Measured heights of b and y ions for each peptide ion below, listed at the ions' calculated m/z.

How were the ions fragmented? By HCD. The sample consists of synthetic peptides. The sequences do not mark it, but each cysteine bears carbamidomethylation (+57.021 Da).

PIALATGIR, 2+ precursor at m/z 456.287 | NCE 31
175.119 <7%> y1+
211.144 <33%> b2+
282.181 <21%> b3+
288.203 <2%> y2+
345.224 <2%> y3+
395.265 <3%> b4+
446.272 <7%> y4+
466.302 <1%> b5+
517.309 <21%> y5+
630.393 <21%> y6+
701.430 <100%> y7+
814.515 <21%> y8+

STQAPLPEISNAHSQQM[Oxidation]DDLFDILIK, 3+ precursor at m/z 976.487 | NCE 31
147.113 <27%> y1+
189.087 <18%> b2+
260.197 <39%> y2+
317.146 <72%> b3+
373.281 <41%> y3+
388.183 <100%> b4+
485.235 <6%> b5+
486.365 <47%> y4+
598.320 <5%> b6+
601.392 <16%> y5+
748.460 <10%> y6+
861.544 <20%> y7+
995.981 <21%> y17++
1052.523 <16%> y18++
1270.639 <24%> y22++

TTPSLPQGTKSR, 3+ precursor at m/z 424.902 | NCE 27
203.103 <32%> b2+
246.150 <1%> y4++
262.151 <3%> y2+
274.661 <2%> y5++
338.690 <1%> y6++
387.217 <75%> y7++
390.246 <3%> y3+
443.759 <25%> y8++
487.275 <30%> y9++
491.294 <2%> y4+
500.271 <1%> b5+
535.801 <100%> y10++
548.315 <13%> y5+
586.325 <1%> y11++
676.374 <6%> y6+
773.426 <60%> y7+
886.510 <4%> y8+
973.543 <5%> y9+

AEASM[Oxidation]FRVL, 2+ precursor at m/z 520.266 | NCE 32
132.102 <11%> y1+
201.087 <100%> b2+
231.170 <5%> y2+
272.124 <12%> b3+
341.191 <6%> y5++
359.156 <2%> b4+
384.707 <10%> y6++
387.271 <15%> y3+
420.226 <4%> y7++
534.340 <45%> y4+
681.375 <29%> y5+
768.407 <55%> y6+
809.361 <4%> b7+
839.444 <92%> y7+
908.429 <2%> b8+
968.487 <5%> y8+

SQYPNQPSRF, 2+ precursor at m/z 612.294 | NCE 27
166.086 <1%> y1+
216.098 <94%> b2+
322.187 <1%> y2+
374.690 <1%> y6++
379.161 <21%> b3+
409.219 <1%> y3+
423.217 <26%> y7++
476.214 <1%> b4+
504.749 <41%> y8++
506.272 <29%> y4+
529.754 <1%> b9++
568.778 <1%> y9++
590.257 <1%> b5+
634.331 <5%> y5+
718.315 <3%> b6+
748.374 <7%> y6+
815.368 <1%> b7+
845.426 <100%> y7+
1008.490 <32%> y8+
1058.501 <1%> b9+

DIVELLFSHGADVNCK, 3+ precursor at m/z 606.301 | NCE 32
147.113 <10%> y1+
229.118 <100%> b2+
307.143 <19%> y2+
328.187 <14%> b3+
421.186 <14%> y3+
450.703 <20%> y8++
457.229 <8%> b4+
494.219 <18%> y9++
520.255 <17%> y4+
567.753 <35%> y10++
570.313 <4%> b5+
624.296 <35%> y11++
635.282 <5%> y5+
680.838 <44%> y12++
706.319 <5%> y6+
745.359 <44%> y13++
763.340 <34%> y7+
794.893 <51%> y14++
900.399 <19%> y8+
987.431 <28%> y9+
1134.500 <19%> y10+
1247.584 <7%> y11+
1360.668 <2%> y12+

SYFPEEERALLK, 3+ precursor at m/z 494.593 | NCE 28
147.113 <5%> y1+
251.103 <22%> b2+
260.197 <3%> y2+
365.235 <1%> y6++
373.281 <1%> y3+
398.171 <2%> b3+
429.756 <1%> y7++
444.318 <1%> y4+
494.277 <6%> y8++
542.803 <93%> y9++
600.419 <1%> y5+
611.791 <1%> b10++
616.338 <100%> y10++
697.869 <3%> y11++
729.462 <1%> y6+
858.504 <3%> y7+
987.547 <4%> y8+
1084.600 <1%> y9+

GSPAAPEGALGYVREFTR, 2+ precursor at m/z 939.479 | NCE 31
175.119 <57%> y1+
242.114 <10%> b3+
313.151 <28%> b4+
384.188 <27%> b5+
423.235 <17%> y3+
552.278 <11%> y4+
606.330 <8%> y10++
634.841 <97%> y11++
747.889 <86%> y13++
783.407 <32%> y14++
867.452 <100%> y16++
1268.675 <12%> y11+
1494.770 <49%> y13+
1703.839 <13%> b17+